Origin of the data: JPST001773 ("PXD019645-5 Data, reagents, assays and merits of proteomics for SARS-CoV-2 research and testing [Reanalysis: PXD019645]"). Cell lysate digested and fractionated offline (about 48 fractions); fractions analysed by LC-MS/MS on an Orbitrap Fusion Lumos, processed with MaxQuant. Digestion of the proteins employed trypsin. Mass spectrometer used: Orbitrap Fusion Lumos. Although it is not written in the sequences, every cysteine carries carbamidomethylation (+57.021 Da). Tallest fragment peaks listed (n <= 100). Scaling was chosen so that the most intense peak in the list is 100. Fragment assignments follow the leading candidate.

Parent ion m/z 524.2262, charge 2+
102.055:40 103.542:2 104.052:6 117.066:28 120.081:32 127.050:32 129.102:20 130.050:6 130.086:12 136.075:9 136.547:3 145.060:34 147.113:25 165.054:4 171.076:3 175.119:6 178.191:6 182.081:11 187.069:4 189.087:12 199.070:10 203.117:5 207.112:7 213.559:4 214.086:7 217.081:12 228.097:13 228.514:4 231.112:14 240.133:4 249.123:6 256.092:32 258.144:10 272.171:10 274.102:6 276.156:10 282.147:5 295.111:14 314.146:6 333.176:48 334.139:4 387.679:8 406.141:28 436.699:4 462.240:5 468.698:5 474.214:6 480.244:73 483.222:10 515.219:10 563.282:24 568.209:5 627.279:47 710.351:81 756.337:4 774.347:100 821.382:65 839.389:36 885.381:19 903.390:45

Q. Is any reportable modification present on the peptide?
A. Yes. Modification list: oxidation on M5.

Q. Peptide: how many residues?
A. 9 residues in total.

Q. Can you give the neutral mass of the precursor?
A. 1046.438 Da; that is (m/z − 1.00728) times 2.

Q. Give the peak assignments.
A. imm E = 102.055, imm M = 104.052, a2 = 117.066, imm F = 120.081, b2-18 = 127.050, y1-18 = 129.102, y1-17 = 130.086, b2 = 145.060, y1 = 147.113, internal GE = 187.069, internal SE-28 = 189.087, internal SE-18 = 199.070, internal SE = 217.081, b3-18 = 256.092, y2-18 = 258.144, b3 = 274.102, y2 = 276.156, internal FM[Oxidation] = 295.111, y5^2 = 314.146, y3 = 333.176, internal FGE = 334.139, y6^2 = 387.679, y4 = 480.244, parent-18^2 = 515.219, y5-64 = 563.282, b5 = 568.209, y5 = 627.279, y6-64 = 710.351, y6-18 = 756.337, y6 = 774.347, y7-64 = 839.389, y7-18 = 885.381, y7 = 903.390

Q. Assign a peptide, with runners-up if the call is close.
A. {"GSEFM[Oxidation]FGEK": "confident"}

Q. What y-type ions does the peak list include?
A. y1, y2, y3, y4, y5, y6 and y7.

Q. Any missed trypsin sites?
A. There are none.

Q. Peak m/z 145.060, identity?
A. The annotation at m/z 145.060 is b2, which stands for the first 2 residues (GS), charge 1+.

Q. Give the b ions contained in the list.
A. b2, b3 and b5.